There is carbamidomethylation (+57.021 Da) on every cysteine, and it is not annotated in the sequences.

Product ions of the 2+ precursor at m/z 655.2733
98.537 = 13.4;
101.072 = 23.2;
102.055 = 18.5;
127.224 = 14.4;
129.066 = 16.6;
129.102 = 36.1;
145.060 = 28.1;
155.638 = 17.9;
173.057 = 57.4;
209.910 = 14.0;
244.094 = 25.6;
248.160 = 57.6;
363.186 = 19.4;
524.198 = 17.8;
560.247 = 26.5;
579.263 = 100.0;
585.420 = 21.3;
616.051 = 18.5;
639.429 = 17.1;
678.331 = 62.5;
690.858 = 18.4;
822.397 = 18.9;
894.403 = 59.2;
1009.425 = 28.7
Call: (+43.01)-EQDSEVSEDTK
Estimated probability: 99%
PTMs: carbamylation on the N-terminus
Molecular formula: C50H80N14O27
Monoisotopic mass: 1308.5317 Da
Precursor mass error: +0.2 ppm
Bond coverage: 7 of 10
Protein's organism: Homo sapiens
Precursor neutral mass: 1308.532 Da
Stretches of unproven order: S4-E5, S7-E8, T10-K11
Annotation:
98.537 = 13.4 <?>;
101.072 = 23.2 <immonium Q>;
102.055 = 18.5 <immonium E>;
127.224 = 14.4 <?>;
129.066 = 16.6 <?>;
129.102 = 36.1 <y1-H2O>;
145.060 = 28.1 <a1>;
155.638 = 17.9 <?>;
173.057 = 57.4 <b1>;
209.910 = 14.0 <?>;
244.094 = 25.6 <QD internal>;
248.160 = 57.6 <y2>;
363.186 = 19.4 <y3>;
524.198 = 17.8 <?>;
560.247 = 26.5 <y10-H2O 2+>;
579.263 = 100.0 <y5>;
585.420 = 21.3 <?>;
616.051 = 18.5 <?>;
639.429 = 17.1 <?>;
678.331 = 62.5 <y6>;
690.858 = 18.4 <?>;
822.397 = 18.9 <?>;
894.403 = 59.2 <y8>;
1009.425 = 28.7 <y9>

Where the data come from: Sample organism: Homo sapiens. Experimental condition: strain: U2OS; treatment: hydroxyurea; time: 2 h; extract: His10-SUMO-2 conjugate purification (denaturing). Digested with trypsin. Precursor fragmentation: HCD.